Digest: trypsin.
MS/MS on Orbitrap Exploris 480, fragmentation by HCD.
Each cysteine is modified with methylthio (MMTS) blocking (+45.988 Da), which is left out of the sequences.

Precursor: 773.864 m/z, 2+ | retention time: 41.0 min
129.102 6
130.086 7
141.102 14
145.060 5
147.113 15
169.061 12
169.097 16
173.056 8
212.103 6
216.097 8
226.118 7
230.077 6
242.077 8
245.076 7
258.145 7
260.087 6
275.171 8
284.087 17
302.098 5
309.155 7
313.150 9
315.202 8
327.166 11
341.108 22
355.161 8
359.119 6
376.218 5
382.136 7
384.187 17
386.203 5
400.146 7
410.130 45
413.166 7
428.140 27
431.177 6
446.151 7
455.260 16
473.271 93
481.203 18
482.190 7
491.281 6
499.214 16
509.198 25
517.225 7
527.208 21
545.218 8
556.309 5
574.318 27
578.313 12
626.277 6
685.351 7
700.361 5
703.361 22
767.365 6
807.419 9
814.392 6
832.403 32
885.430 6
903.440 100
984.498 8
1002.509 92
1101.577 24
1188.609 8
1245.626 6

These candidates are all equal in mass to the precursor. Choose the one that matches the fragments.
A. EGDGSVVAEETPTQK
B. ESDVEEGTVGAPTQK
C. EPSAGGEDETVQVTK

Choose A, EGDGSVVAEETPTQK. A count of matched b and y ions gives 16 for A, 5 for B and 2 for C.

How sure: confident, 99%
Matched peaks: 129.102 (y1-H2O); 130.086 (y1-NH3); 145.060 (internal-GS); 147.113 (y1); 169.061 (b2-H2O); 173.056 (internal-GD); 230.077 (internal-GDG); 242.077 (internal-DGS-H2O); 258.145 (y2-NH3); 260.087 (internal-DGS); 275.171 (y2); 284.087 (b3-H2O); 302.098 (b3); 309.155 (internal-PTQ-H2O); 327.166 (internal-PTQ); 341.108 (b4-H2O); 359.119 (b4); 376.218 (y3); 428.140 (b5-H2O); 431.177 (internal-AEET); 446.151 (b5); 455.260 (y4-H2O); 473.271 (y4); 517.225 (a6); 527.208 (b6-H2O); 545.218 (b6); 556.309 (y5-H2O); 574.318 (y5); 626.277 (b7-H2O); 685.351 (y6-H2O); 703.361 (y6); 814.392 (y7-H2O); 832.403 (y7); 885.430 (y8-H2O); 903.440 (y8); 984.498 (y9-H2O); 1002.509 (y9); 1101.577 (y10); 1188.609 (y11); 1245.626 (y12)